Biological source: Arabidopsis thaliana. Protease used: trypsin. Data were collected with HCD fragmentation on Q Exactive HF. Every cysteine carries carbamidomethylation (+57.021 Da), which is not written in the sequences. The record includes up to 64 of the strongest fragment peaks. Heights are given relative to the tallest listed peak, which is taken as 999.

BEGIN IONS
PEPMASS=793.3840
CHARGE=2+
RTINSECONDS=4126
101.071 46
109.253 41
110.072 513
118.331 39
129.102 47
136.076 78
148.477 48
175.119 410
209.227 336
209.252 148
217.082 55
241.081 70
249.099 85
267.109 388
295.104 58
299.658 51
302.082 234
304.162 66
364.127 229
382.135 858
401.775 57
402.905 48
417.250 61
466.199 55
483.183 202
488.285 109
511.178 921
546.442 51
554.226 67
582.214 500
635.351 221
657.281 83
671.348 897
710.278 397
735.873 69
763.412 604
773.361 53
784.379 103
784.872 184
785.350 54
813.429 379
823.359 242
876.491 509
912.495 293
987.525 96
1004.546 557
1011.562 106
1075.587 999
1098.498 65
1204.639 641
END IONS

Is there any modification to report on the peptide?
Modifications to report: none.

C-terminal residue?
The residue is arginine (R).

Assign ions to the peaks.
175.119 y1 +R, 304.162 y2 +E, 417.250 y3 +L, 488.285 y4 +A, 635.351 y5 +F, 763.412 y6 +Q, 876.491 y7 +I, 1004.546 y8 +Q, 1075.587 y9 +A, 1204.639 y10 +E, 671.348 y11^2 +H, 735.873 y12^2 +E, 382.135 b3 +DEH, 511.178 b4 +E, 582.214 b5 +A, 710.278 b6 +Q, 823.359 b7 +I, 1098.498 b9 +QF, 987.525 y8-NH3, 364.127 b3-H2O, 217.082 a2, 483.183 a4, 784.379 precursor-H2O^2, 784.872 precursor-NH3^2, 249.099 internal EH-H2O, 267.109 internal EH, 101.071 Imm-Q, 110.072 Imm-H

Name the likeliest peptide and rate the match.
DEHEAQIQFALER, 99%

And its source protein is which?
Probable methyltransferase PMT22 (At3g56080, Q9LYN3), residues 260 to 272; number of other genes with the same peptide: 9.

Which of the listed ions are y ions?
y1, y2, y3, y4, y5, y6, y7, y8, y9, y10, y11 and y12.